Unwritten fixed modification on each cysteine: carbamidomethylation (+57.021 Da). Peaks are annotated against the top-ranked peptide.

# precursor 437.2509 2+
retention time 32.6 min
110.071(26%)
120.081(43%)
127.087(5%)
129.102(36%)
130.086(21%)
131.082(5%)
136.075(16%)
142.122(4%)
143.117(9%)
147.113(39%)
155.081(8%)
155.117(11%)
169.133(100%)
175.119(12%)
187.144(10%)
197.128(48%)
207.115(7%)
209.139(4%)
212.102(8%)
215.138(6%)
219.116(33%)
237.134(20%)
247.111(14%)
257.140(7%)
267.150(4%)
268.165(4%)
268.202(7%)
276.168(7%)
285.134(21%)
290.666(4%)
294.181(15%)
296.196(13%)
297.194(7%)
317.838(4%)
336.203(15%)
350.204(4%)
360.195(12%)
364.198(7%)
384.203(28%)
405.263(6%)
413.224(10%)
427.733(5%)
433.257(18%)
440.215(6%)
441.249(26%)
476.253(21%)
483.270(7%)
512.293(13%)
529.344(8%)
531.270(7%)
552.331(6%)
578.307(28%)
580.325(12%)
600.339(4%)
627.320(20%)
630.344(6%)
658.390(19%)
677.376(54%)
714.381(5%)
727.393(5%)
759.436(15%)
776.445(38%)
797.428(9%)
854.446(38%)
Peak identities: 147.113 -> y1 | 294.181 -> y2 | 441.249 -> y3 | 578.307 -> y4 | 677.376 -> y5 | 776.445 -> y6 | 197.128 -> b2 | 296.196 -> b3 | 433.257 -> b4 | 580.325 -> b5 | 290.666 -> b5^2+ | 727.393 -> b6 | 364.198 -> b6^2+ | 129.102 -> y1-H2O | 130.086 -> y1-NH3 | 276.168 -> y2-H2O | 169.133 -> a2 | 268.202 -> a3 | 405.263 -> a4 | 552.331 -> a5 | 209.139 -> internal VH-CO | 237.134 -> internal VH | 257.140 -> internal HF-CO | 285.134 -> internal HF | 336.203 -> internal VVH | 384.203 -> internal VHF | 483.270 -> internal VVHF | 531.270 -> internal VHFF | 110.071 -> imm. H | 120.081 -> imm. F
Leading candidate: PVVHFFK
Confidence: confident
Close rivals: n/a
Formula: C45H64N10O8
Cleavages seen: 6 of 6
Precursor neutral mass: 872.487 Da
Cleavage: one end was not made by the enzyme

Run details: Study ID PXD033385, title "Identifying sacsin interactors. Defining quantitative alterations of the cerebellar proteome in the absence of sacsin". The study covers Homo sapiens and Mus musculus. Sample details: strain: C57BL/6; material: cerebellum; genotype: wild type; extract: whole tissue lysate (8 M urea); method: Orbitrap Exploris 480. Digestion protease: trypsin. Tandem mass spectra were obtained by HCD.